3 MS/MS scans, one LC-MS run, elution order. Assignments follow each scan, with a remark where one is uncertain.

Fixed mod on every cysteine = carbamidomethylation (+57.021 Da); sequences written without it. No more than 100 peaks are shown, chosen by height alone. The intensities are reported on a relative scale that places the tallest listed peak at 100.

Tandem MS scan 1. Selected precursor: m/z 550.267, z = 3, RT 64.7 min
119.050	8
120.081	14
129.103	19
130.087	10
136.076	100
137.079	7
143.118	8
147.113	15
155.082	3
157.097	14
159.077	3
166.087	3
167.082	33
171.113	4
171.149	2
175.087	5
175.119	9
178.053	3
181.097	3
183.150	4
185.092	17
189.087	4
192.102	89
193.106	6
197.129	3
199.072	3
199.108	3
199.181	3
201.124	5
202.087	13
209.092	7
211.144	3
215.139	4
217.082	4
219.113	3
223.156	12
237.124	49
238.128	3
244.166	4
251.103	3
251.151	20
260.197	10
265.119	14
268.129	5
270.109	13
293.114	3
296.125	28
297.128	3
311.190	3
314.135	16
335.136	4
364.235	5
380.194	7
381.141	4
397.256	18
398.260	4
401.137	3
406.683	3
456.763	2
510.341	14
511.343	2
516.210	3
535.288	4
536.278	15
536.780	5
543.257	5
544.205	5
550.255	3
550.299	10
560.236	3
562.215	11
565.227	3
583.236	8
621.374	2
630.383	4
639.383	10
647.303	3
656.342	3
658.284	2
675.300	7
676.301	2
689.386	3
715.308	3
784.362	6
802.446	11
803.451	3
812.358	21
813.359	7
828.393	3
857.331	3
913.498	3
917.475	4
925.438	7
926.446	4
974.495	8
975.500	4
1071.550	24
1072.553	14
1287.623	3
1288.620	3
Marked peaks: no assignments
ID: unknown

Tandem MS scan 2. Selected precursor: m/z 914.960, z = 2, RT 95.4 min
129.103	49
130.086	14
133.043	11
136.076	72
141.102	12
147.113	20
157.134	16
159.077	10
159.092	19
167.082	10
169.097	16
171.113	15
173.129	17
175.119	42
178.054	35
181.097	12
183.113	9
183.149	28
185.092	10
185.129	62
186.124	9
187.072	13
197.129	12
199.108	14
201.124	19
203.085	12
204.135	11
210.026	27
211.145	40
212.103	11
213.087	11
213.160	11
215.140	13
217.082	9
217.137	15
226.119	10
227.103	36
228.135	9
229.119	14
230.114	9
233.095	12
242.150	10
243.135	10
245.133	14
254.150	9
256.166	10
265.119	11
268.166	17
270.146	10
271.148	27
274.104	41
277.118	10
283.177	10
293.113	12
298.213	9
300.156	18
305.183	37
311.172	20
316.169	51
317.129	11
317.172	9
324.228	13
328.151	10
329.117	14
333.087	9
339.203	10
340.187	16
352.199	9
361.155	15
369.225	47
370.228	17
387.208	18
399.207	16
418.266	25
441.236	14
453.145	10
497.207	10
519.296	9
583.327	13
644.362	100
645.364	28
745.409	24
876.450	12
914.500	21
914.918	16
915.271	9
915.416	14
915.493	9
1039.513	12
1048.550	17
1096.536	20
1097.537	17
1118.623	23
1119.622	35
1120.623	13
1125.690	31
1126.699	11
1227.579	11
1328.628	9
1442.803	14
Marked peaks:
- 147.113: y1
- 204.135: y2
- 305.183: y3
- 418.266: y4
- 644.362: y6
- 745.409: y7
- 1039.513: y9
- 1096.536: y10
- 1227.579: y11
- 1328.628: y12
- 185.129: b2
- 316.169: b3
- 129.103: y1-H2O
- 130.086: y1-NH3
- 186.124: y2-H2O
- 583.327: b6-H2O
- 157.134: a2
- 328.151: int. TPE
- 340.187: int. PEI
- 361.155: int. ATMG
- 387.208: int. AMLA
- 441.236: int. TPEI
- 317.172: b3 iso1
- 645.364: y6 iso1
- 1097.537: y10 iso1
ID: IAMLATMGFM(+15.99)TPEITGK selected as M+1, 0.95
Mods: oxidation on M10; Formula: C80H134N18O24S3; Calculated monoisotopic mass: 1826.8981 Da; Matched intensity: 33%

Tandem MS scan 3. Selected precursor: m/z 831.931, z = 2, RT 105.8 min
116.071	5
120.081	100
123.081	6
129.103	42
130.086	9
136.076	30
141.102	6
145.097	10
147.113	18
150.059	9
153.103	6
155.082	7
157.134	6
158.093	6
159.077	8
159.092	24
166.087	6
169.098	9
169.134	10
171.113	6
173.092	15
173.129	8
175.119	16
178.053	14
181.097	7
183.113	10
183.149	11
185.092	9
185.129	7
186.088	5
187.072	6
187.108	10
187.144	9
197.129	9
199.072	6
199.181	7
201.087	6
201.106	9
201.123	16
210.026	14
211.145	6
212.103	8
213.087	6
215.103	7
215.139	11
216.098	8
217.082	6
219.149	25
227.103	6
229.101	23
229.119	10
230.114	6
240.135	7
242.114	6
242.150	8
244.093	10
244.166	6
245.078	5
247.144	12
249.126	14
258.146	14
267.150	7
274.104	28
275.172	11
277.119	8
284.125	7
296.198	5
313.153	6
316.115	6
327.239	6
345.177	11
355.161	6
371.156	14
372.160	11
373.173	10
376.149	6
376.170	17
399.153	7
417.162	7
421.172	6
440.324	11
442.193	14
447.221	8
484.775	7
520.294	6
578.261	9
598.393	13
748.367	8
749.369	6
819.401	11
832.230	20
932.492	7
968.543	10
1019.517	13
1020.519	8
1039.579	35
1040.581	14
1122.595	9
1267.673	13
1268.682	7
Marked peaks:
- 147.113: y1
- 275.172: y2
- 447.221: y4
- 578.261: y5
- 748.367: y7
- 819.401: y8
- 932.492: y9
- 1019.517: y10
- 173.092: b2
- 417.162: b4
- 129.103: y1-H2O
- 130.086: y1-NH3
- 258.146: y2-NH3
- 373.173: y3-NH3
- 155.082: b2-H2O
- 284.125: b3-H2O
- 399.153: b4-H2O
- 145.097: a2
- 749.369: y7 iso1
- 1020.519: y10 iso1
ID: TAEDLLSLAGLMGDQK selected as M+1, 0.99
Mods: none; Formula: C70H120N18O26S; Calculated monoisotopic mass: 1660.8342 Da; Matched intensity: 20%

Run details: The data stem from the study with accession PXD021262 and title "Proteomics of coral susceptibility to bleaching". Coral tissue and skeleton crushed, sonicated in 6 M urea, reduced (TCEP), alkylated (IAA), trypsin digested, C18 desalted with PRTC standard; 90 min 5–35% acetonitrile gradient on 40 cm C18 column, Q Exactive HF, DDA. Sample conditions: organism: Montipora capitata; material: coral tissue and skeletal matrix. Digestion of the proteins employed trypsin. Fragmentation | HCD.